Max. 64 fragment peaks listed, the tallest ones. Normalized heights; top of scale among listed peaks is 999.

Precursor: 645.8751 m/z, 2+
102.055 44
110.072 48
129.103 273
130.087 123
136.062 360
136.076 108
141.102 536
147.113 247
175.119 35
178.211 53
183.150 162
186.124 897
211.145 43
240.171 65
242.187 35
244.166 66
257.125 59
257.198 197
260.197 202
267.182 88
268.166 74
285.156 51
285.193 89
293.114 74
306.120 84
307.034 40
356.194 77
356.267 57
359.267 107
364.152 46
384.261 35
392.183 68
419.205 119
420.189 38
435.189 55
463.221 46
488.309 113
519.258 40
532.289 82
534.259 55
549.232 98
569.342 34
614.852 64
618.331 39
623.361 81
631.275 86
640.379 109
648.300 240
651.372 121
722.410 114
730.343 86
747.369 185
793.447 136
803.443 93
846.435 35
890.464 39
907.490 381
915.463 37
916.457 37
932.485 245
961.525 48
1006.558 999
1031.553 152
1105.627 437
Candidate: (+42.01)-LEKNIYEVLK, probability 0.90
PTMs: acetylation on the N-terminus | Matched intensity: 25%
Labelled peaks: 129.10 (y1-H2O+) | 147.11 (y1+) | 932.49 (b7+) | 260.20 (y2+) | 1031.55 (b8+) | 130.09 (y1-NH3+) | 651.37 (y5+) | 488.31 (y4+) | 640.38 (b5+) | 136.08 (imm Y) | 359.27 (y3+) | 803.44 (b6+) | 623.36 (b5-NH3+) | 392.18 (internal-YEV) | 102.06 (imm E) | 916.46 (b7-NH3+ isotope) | 915.46 (b7-NH3+) | 242.19 (y2-H2O+)

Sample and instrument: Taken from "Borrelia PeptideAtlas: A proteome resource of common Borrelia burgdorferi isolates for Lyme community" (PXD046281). The origin of the sample is Borreliella burgdorferi. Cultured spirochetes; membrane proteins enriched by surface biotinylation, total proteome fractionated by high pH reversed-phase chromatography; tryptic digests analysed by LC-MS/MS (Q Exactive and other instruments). Sample details: run type: fraction series; strain: B31-5A4; extract: total proteome, high pH reversed-phase fractionation; fraction: fraction 3.